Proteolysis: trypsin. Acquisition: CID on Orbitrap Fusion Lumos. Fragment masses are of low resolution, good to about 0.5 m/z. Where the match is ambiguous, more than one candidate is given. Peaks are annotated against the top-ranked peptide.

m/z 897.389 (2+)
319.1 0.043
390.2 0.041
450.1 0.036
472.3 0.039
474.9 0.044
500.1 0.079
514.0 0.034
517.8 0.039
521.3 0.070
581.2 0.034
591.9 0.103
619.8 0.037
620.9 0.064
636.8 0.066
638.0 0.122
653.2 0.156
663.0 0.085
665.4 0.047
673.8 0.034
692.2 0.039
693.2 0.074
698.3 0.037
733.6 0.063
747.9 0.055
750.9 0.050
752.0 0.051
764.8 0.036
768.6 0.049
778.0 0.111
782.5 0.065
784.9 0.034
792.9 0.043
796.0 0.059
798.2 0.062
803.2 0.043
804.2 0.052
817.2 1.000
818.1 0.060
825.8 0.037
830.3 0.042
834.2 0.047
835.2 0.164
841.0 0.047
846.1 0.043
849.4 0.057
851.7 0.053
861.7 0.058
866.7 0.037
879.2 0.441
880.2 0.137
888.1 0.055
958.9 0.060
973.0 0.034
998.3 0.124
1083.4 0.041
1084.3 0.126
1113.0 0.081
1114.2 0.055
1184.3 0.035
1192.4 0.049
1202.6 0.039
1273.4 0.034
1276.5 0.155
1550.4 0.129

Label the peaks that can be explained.
817.2 y9-H2O, 835.2 y9, 653.2 a6, 1276.5 y12, 998.3 y10, 778.0 b7-H2O or y8, 591.9 y6, 663.0 b6-H2O, 1113.0 y11, 500.1 b5-H2O, 796.0 b7, 1114.2 y11 M+1, 319.1 y3, 517.8 b5, 1184.3 b11-H2O, 1273.4 b12

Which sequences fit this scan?
LTDGMYDYGSVAMAGDK
Conf.: high, 99%